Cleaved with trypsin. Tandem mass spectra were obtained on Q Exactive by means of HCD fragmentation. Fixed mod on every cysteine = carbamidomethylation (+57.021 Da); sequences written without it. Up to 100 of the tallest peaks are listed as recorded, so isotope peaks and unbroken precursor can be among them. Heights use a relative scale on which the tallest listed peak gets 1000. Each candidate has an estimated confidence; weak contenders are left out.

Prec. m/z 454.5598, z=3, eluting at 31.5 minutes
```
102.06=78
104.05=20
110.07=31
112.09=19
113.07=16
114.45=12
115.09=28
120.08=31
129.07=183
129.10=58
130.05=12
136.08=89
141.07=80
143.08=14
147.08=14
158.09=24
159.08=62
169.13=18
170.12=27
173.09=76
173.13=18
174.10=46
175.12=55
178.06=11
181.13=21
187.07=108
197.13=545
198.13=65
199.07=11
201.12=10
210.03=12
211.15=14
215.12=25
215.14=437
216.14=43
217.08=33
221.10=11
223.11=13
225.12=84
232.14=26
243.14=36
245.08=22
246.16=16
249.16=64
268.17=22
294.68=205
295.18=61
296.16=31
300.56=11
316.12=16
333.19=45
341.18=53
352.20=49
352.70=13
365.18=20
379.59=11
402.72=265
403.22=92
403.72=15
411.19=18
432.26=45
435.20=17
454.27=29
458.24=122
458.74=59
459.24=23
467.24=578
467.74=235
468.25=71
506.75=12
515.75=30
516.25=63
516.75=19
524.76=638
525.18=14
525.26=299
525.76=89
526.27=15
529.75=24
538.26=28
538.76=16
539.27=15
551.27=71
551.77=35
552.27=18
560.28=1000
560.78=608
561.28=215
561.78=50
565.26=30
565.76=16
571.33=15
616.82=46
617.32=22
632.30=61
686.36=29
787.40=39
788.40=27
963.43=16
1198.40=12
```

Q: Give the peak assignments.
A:
560.28: y10^2
524.76: y9^2
560.78: y10^2 isotope
467.24: y8^2
215.14: a2
525.26: y9^2 isotope
402.72: y7^2
467.74: y8^2 isotope
561.28: y10^2 2nd isotope
294.68: y5^2
458.24: y8-H2O^2
187.07: internal-AD
403.22: y7^2 isotope
525.76: y9^2 2nd isotope
225.12: b2-H2O
141.07: internal-TG-H2O
102.06: a1
551.27: y10-H2O^2
468.25: y8^2 2nd isotope
516.25: y9-NH3^2
159.08: internal-TG
295.18: y5^2 isotope
458.74: y8-H2O^2 isotope
175.12: y1
561.78: y10^2 3rd isotope
352.20: y6^2
616.82: y11^2
333.19: y3
432.26: y4
216.14: a2 isotope
787.40: y7-NH3
243.14: b2
551.77: y10-H2O^2 isotope
217.08: internal-TD
296.16: b3-H2O
515.75: y9-H2O^2
686.36: y6-NH3
788.40: y7-NH3 isotope
232.14: y2
158.09: y1-NH3
459.24: y8-H2O^2 2nd isotope
245.08: internal-DE
617.32: y11^2 isotope
112.09: R-NH3 immonium
516.75: y9-NH3^2 isotope
411.19: b4-H2O
552.27: y10-H2O^2 2nd isotope
173.13: internal-VT-CO
316.12: internal-ADE
526.27: y9^2 3rd isotope
571.33: y5-NH3
403.72: y7^2 2nd isotope
352.70: y6^2 isotope
199.07: internal-TD-H2O
201.12: internal-VT

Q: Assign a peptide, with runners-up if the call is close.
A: EIADETDRVTGR
Confidence: confident
Not ruled out: none in contention

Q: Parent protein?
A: Dynamin-type G domain-containing protein (AXG93_3426s1280, A0A176VES3), residues 105 to 116 (shared; other genes: 1).

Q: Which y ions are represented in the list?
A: y1, y2, y3, y4, y5, y6, y7, y8, y9, y10 and y11.